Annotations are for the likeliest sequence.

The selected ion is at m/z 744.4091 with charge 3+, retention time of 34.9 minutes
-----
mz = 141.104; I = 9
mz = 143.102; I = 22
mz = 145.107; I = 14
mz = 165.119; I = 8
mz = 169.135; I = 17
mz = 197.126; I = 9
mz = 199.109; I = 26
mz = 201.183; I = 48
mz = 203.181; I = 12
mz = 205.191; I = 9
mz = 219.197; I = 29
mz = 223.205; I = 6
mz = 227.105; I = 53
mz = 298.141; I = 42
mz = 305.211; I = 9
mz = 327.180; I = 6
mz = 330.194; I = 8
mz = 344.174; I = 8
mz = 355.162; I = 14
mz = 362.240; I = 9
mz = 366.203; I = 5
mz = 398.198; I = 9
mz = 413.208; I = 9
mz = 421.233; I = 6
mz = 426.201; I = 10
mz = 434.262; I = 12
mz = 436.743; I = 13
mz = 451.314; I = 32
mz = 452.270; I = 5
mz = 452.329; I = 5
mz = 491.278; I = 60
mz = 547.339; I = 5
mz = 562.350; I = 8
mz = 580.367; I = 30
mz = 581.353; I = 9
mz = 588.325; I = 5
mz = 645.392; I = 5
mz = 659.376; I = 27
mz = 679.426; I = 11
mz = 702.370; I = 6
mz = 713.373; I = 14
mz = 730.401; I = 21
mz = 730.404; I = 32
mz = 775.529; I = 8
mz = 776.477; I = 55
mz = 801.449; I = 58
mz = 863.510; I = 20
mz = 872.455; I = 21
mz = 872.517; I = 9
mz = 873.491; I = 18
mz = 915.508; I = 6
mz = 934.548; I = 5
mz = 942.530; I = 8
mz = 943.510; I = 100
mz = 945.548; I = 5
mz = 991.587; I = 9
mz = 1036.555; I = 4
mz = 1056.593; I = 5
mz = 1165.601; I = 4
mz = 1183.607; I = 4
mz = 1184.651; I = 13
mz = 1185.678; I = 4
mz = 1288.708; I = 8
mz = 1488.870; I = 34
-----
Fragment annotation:
y1 +K[iTRAQ8plex] 451.314
y2 +E 580.367
y3 +V 679.426
y4 +P 776.477
y5 +S 863.510
y6 +A 934.548
y7 +G 991.587
y10 +PEA 1288.708
b1 +[iTRAQ8plex]-G 362.240
b2 +E 491.278
b3 +P 588.325
b4 +A 659.376
b5 +A 730.404
b6 +A 801.449
b8 +AA 943.510
y2-H2O 562.350
internal EPA 298.141
internal PEAG 355.162
internal PEAGA 426.201
cleaved tag 305.211
Putative peptide: [iTRAQ8plex]-GEPAAAAAPEAGASPVEK[iTRAQ8plex] (prob. 0.99)
Mods: an iTRAQ 8-plex tag on the N-terminus and an iTRAQ 8-plex tag on K18
Intensity explained: 50%
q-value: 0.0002

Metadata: This sample is of Homo sapiens origin. The sample: strain: Calu-3; material: cells. Protein cleavage by trypsin. The peptides were measured on TripleTOF 5600.